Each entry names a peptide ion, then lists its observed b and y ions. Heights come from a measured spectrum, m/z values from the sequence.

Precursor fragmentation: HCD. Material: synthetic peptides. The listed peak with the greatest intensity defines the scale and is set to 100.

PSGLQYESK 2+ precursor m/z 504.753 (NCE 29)
147.113 21 y1+
185.092 30 b2+
234.145 30 y2+
242.114 9 b3+
355.198 8 b4+
363.187 8 y3+
483.256 12 b5+
526.251 18 y4+
646.320 6 b6+
654.309 16 y5+
767.393 9 y6+
775.362 6 b7+
824.415 59 y7+
862.394 2 b8+
911.447 100 y8+

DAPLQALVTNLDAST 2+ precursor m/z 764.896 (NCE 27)
120.066 23 y1+
187.071 19 b2+
207.098 100 y2+
278.135 7 y3+
284.124 51 b3+
393.162 10 y4+
397.208 29 b4+
506.246 11 y5+
525.267 43 b5+
596.304 89 b6+
620.289 9 y6+
709.388 93 b7+
721.336 48 y7+
808.456 90 b8+
820.405 19 y8+
909.504 22 b9+
933.489 9 y9+
1004.526 6 y10+
1023.547 10 b10+
1132.584 6 y11+
1136.631 33 b11+
1251.658 10 b12+
1322.695 11 b13+

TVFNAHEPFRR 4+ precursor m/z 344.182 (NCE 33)
175.119 100 y1+
201.123 13 b2+
281.152 8 y6+++
288.174 32 y4++
352.696 11 y5++
421.225 32 y6++
456.744 51 y7++
462.235 6 b4+
478.288 3 y3+
513.765 59 y8++
575.341 41 y4+
587.299 24 y9++
704.384 11 y5+

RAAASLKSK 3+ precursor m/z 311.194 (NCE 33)
147.113 26 y1+
228.146 38 b2+
234.145 53 y2+
281.682 2 y5++
299.183 100 b3+
362.240 32 y3+
370.220 57 b4+
457.252 46 b5+
475.324 8 y4+
562.356 11 y5+
570.336 8 b6+
633.393 2 y6+

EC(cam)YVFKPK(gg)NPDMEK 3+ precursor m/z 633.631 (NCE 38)
147.113 46 y1+
290.081 33 b2+
407.196 29 y3+
522.223 6 y4+
536.758 54 y8++
600.806 26 y9++
619.276 64 y5+
674.340 8 y10++
733.319 33 y6+
975.456 14 y7+
1072.509 100 y8+
1200.604 13 y9+

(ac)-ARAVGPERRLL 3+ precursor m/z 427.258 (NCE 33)
132.102 14 y1+
245.186 3 y2+
249.145 3 b5++
270.156 28 b2+
279.198 39 y4++
341.193 53 b3+
392.245 5 y6++
401.287 8 y3+
420.756 28 y7++
440.262 31 b4+
470.290 27 y8++
497.283 100 b5+
505.809 68 y9++
518.294 5 b9++
723.378 15 b7+